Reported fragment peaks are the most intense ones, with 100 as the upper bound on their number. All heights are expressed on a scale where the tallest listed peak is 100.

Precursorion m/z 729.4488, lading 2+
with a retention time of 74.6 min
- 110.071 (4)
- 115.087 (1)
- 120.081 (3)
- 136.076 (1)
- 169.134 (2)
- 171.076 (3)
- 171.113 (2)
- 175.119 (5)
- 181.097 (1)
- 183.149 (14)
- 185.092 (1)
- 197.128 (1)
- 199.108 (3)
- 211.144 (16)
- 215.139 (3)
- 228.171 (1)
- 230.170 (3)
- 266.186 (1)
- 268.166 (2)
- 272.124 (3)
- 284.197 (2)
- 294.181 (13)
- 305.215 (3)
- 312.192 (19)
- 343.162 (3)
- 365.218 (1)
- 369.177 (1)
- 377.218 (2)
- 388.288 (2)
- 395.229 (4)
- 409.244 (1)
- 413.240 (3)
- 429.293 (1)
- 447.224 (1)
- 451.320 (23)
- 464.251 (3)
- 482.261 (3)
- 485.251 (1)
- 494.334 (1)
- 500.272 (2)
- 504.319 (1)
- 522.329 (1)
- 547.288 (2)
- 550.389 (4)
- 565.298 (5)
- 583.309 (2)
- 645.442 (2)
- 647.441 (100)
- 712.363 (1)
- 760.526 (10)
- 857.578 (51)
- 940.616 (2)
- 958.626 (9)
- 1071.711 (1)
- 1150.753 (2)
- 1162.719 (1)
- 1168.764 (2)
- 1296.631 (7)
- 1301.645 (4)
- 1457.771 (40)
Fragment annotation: 451.320 is y1+ | 550.389 is y2+ | 647.441 is y3+ | 760.526 is y4+ | 857.578 is y5+ | 429.293 is y5++ | 958.626 is y6+ | 1071.711 is y7+ | 1168.764 is y8+ | 500.272 is b5+ | 940.616 is y6-H2O+ | 1150.753 is y8-H2O+ | 171.076 is b2-H2O+ | 272.124 is b3-H2O+ | 369.177 is b4-H2O+ | 482.261 is b5-H2O+ | 583.309 is b6-H2O+ | 169.134 is int. PV-CO | 171.113 is int. TP-CO | 181.097 is int. TP-H2O | 183.149 is int. PL-CO | 197.128 is int. PV | 199.108 is int. TP | 211.144 is int. PL | 215.139 is int. LT | 294.181 is int. TPL-H2O | 312.192 is int. TPL | 409.244 is int. PLTP | 413.240 is int. TPLT | 522.329 is int. PLTPL | 305.215 is intact tag
Match: TSTPLTPLPVK[TMTpro] [confident, 99%]
Mods: a TMTpro tag on K11
Formula: C61[13C]7H117N13[15N]2O19
Calculated mass: 1456.8826 Da
Share of listed intensity explained: 74%
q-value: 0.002

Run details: Organism(s): Rattus norvegicus. The sample: material: hippocampus; time: young adult (8 weeks old at start); tmt mix: ethanol gavage and water gavage rats; fraction: 5. Proteins were proteolysed with trypsin. Analysis was carried out on Q Exactive HF.